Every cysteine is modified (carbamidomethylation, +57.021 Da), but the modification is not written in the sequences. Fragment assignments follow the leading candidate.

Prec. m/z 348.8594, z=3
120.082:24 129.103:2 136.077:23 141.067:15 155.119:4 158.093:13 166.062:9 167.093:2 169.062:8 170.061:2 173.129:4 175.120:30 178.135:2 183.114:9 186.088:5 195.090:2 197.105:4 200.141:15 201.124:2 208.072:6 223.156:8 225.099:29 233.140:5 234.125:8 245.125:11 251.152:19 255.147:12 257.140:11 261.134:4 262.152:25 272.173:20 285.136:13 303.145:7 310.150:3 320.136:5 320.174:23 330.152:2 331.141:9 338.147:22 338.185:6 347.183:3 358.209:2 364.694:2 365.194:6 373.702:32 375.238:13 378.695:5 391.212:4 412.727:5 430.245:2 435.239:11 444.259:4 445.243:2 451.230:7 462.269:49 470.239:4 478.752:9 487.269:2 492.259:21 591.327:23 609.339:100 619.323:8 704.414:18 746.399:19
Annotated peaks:
175.120,y1 +R
262.152,y2 +S
375.238,y3 +L
462.269,y4 +S
609.339,y5 +F
746.399,y6 +H
373.702,y6^2+
430.245,y7^2+ +L
487.269,y8^2+ +N
186.088,b2 +AN
245.125,y2-NH3
358.209,y3-NH3
444.259,y4-H2O
445.243,y4-NH3
591.327,y5-H2O
364.694,y6-H2O^2+
478.752,y8-NH3^2+
169.062,b2-NH3
158.093,a2
173.129,internal SL-CO
183.114,internal SL-H2O
201.124,internal SL
223.156,internal LH-CO
251.152,internal LH
257.140,internal HF-CO
285.136,internal HF
365.194,internal NLH
120.082,immonium F
Putative peptide: ANLHFSLSR (confident)
Calculated mass: 1043.5512 Da
Error: +4.9 ppm
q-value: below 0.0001
Observed mass: 1043.556 Da
Stretches of unproven order: none

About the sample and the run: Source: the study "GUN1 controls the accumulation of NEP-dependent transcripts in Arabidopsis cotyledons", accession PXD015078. Material from Arabidopsis thaliana was analysed. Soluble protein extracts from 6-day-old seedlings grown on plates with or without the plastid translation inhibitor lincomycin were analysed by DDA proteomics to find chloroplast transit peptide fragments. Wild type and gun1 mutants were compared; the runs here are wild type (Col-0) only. Experimental condition: strain: Col-0; genotype: wild type; material: seedlings (cotyledons); treatment: lincomycin; time: 6 days after sowing; extract: soluble protein fraction. The digest was prepared with trypsin. MS/MS acquired on Q Exactive.